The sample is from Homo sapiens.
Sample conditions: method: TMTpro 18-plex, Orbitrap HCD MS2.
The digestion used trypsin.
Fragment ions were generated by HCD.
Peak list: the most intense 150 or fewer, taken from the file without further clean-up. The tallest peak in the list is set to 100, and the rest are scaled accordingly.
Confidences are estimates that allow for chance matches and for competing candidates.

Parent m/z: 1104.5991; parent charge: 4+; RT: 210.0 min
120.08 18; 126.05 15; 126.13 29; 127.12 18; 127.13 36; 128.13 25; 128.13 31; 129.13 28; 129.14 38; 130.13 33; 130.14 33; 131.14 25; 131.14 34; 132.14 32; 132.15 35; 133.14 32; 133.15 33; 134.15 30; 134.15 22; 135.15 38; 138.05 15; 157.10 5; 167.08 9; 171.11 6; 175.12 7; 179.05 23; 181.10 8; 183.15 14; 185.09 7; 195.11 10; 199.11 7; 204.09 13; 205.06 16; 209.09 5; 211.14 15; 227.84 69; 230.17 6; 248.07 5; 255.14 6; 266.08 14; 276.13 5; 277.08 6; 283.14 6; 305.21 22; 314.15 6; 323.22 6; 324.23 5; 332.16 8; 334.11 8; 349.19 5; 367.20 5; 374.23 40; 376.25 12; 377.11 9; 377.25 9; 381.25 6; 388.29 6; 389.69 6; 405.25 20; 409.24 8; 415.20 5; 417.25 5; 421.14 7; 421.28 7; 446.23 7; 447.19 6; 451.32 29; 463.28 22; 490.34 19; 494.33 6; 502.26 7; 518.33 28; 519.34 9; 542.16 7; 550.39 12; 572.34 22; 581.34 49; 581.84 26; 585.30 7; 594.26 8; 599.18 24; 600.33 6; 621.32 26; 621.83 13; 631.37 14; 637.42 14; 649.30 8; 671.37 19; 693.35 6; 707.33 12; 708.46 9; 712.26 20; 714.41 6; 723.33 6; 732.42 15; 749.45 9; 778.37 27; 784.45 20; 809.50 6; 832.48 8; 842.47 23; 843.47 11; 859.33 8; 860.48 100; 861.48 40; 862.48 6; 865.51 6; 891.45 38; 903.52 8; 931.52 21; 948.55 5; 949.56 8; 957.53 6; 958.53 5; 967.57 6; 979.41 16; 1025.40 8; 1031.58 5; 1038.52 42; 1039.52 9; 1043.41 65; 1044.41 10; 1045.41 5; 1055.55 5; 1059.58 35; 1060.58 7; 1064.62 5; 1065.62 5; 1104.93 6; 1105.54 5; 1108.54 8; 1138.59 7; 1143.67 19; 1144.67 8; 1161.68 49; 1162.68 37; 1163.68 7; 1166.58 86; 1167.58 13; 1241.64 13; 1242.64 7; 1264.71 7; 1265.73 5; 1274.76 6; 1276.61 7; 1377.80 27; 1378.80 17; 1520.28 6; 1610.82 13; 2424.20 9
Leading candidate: [TMTpro]-ASPATQPPPLLPPSATGPDATVGGPAPT[Phospho]PLLPPSATASVK[TMTpro]
How sure: tentative, 45%
Competing matches: [TMTpro]-ASPATQPPPLLPPS[Phospho]ATGPDATVGGPAPTPLLPPSATASVK[TMTpro] (doubtful, 20%); [TMTpro]-ASPATQPPPLLPPSAT[Phospho]GPDATVGGPAPTPLLPPSATASVK[TMTpro] (doubtful, 10%); [TMTpro]-ASPATQPPPLLPPSATGPDAT[Phospho]VGGPAPTPLLPPSATASVK[TMTpro] (doubtful, 10%)
Positional isomers that this scan does not fully resolve.
Source protein: KH domain-containing, RNA-binding, signal transduction-associated protein 1 (KHDRBS1, Q07666) | Protein positions: 57-96 | Neutral mass: 4414.367 Da
Fragment ions (top candidate):
126.13: tag reporter
127.12: tag reporter
127.13: tag reporter
128.13: tag reporter
128.13: tag reporter
129.13: tag reporter
129.14: tag reporter
130.13: tag reporter
130.14: tag reporter
131.14: tag reporter
131.14: tag reporter
132.14: tag reporter
132.15: tag reporter
133.14: tag reporter
133.15: tag reporter
134.15: tag reporter
134.15: tag reporter
135.15: tag reporter
283.14: internal GGPA
305.21: whole tag
324.23: internal PLL
376.25: b1
405.25: internal PPPL
421.28: internal PPLL
451.32: y1
463.28: b2
518.33: internal PPPLL
519.34: internal PPPLL M+1
550.39: y2
572.34: y9-H2O++
581.34: y9++
581.84: y9++ M+1
631.37: b4
637.42: y3
708.46: y4
714.41: b5-H2O
732.42: b5
809.50: y5
832.48: a6
842.47: b6-H2O
843.47: b6-H2O M+1
860.48: b6
861.48: b6 M+1
862.48: b6 M+2
949.56: y7-H2O
957.53: b7
958.53: b7 M+1
967.57: y7
1064.62: y8
1065.62: y8 M+1
1143.67: y9-H2O
1144.67: y9-H2O M+1
1161.68: y9
1162.68: y9 M+1
1163.68: y9 M+2
1264.71: b10
1265.73: b10 M+1
1274.76: y10
1377.80: b11
1378.80: b11 M+1